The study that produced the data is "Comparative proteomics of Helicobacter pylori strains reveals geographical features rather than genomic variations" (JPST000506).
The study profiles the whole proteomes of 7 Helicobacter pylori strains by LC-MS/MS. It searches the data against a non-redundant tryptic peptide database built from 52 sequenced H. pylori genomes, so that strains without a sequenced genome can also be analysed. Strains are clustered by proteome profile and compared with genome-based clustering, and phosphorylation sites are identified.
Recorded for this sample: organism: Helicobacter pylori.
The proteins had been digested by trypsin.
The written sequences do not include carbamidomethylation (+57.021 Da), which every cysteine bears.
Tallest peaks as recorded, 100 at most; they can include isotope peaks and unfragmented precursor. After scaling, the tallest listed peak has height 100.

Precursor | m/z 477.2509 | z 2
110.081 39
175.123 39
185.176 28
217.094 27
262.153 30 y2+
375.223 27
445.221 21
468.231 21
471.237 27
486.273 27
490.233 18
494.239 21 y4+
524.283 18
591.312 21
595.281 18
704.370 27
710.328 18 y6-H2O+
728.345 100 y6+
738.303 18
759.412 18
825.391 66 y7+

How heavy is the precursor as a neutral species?
952.487 Da, where the mass equals 2 times (m/z − 1.00728).

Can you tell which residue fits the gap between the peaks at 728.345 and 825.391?
The gap comes to 97.046. The residue that fits is proline (P), residue mass 97.053.

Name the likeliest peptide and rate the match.
KPSFTMSR (confident, 99%)

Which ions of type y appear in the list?
y2, y4, y6 and y7.

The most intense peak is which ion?
m/z 728.345 = y6+; the last 6 residues (SFTMSR), charge 1+.

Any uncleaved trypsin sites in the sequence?
No, none.